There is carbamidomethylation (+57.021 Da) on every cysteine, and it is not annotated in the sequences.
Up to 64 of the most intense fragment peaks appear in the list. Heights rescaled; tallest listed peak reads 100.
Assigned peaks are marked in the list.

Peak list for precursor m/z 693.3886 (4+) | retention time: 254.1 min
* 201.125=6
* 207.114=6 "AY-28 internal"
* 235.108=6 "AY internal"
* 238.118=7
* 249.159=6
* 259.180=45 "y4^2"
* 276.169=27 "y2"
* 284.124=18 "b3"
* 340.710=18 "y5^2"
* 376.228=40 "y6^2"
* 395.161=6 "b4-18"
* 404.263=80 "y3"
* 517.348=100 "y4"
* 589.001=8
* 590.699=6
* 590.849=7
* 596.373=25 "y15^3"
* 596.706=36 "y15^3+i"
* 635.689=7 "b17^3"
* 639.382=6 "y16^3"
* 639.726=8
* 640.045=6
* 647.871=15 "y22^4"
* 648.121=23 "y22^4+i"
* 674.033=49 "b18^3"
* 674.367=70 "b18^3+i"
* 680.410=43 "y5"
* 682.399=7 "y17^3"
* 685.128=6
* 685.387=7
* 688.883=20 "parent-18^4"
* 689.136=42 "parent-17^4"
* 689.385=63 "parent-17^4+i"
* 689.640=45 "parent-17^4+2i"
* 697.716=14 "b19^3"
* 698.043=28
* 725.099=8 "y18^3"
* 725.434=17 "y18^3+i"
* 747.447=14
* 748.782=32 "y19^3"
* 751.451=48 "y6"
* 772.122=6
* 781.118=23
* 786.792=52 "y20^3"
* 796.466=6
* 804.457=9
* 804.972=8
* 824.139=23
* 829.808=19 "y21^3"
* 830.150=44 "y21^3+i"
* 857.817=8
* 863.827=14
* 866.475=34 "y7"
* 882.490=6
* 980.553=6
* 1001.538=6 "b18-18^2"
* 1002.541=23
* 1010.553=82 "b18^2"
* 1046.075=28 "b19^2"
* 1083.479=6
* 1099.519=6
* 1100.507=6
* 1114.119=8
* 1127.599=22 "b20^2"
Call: (-17.03)-QATENAKEEVRRILGLLDAYLKTR 0.99
Mods: cyclisation to pyroglutamate on the N-terminus
From protein: Elongation factor 1-gamma (EEF1G, P26641)
Protein's organism: Homo sapiens

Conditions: The analysed material came from Homo sapiens. Recorded for this sample: material: colon mucosa biopsy (sigmoid); clinical group: ulcerative colitis (non-inflamed tissue); method: nanoLC C18, Q Exactive Plus, positive DDA, label-free. Proteins were cut into peptides with trypsin. Fragmentation type: HCD.